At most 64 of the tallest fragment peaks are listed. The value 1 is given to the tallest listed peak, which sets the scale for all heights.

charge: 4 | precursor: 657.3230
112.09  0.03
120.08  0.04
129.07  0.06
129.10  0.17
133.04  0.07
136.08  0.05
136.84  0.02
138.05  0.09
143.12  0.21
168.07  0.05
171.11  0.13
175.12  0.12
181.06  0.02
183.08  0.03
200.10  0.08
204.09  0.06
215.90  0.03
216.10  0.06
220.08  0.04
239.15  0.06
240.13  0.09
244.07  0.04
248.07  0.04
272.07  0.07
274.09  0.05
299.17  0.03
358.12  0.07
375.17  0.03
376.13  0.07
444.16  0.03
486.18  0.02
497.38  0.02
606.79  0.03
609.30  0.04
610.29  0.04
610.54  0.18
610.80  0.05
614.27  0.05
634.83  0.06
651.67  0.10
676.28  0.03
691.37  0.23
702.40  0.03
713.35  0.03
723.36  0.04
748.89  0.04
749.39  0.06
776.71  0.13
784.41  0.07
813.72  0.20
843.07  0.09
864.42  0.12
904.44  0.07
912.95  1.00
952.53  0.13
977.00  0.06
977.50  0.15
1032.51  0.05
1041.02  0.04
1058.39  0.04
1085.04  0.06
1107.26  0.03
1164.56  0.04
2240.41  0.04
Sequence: VAQC[+57.0215]SQKPC[+57.0215]ADIC[+57.0215]RPGFTYVLR (firm, 99%)
PTMs: carbamidomethylation on C4, carbamidomethylation on C9 and carbamidomethylation on C13
Calculated monoisotopic mass: 2625.2614 Da
Precursor error: +0.6 ppm
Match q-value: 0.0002
Measured neutral mass: 2625.263 Da
Stretches of unproven order: C13-R14, P15-L21
Matched peaks: 912.95 [y15²⁺], 691.37 [y11²⁺], 143.12 [a2], 776.71 [y19³⁺], 171.11 [b2], 952.53 [y8], 864.42 [y14²⁺], 175.12 [y1], 651.67 [y16³⁺], 843.07 [y21³⁺], 200.10 [internal AQ], 784.41 [y13²⁺], 133.04 [imm(C(cam))], 904.44 [y15-NH3²⁺], 376.13 [internal QC[+57.0215]S], 358.12 [internal QC[+57.0215]S-H2O], 634.83 [y10²⁺], 216.10 [internal SQ], 977.00 [y16²⁺], 749.39 [y12²⁺ M+1], 136.08 [imm(Y)], 1032.51 [y17-NH3²⁺], 614.27 [b11-H2O²⁺], 220.08 [internal C[+57.0215]S-CO], 120.08 [imm(F)], 1041.02 [y17²⁺], 1164.56 [y19²⁺], 723.36 [y18³⁺], 248.07 [internal C[+57.0215]S], 748.89 [y12²⁺], 444.16 [internal PC[+57.0215]AD], 299.17 [b3], 112.09 [imm(R-NH3)]

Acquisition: The proteins underwent trypsin digestion. The data come from Q Exactive.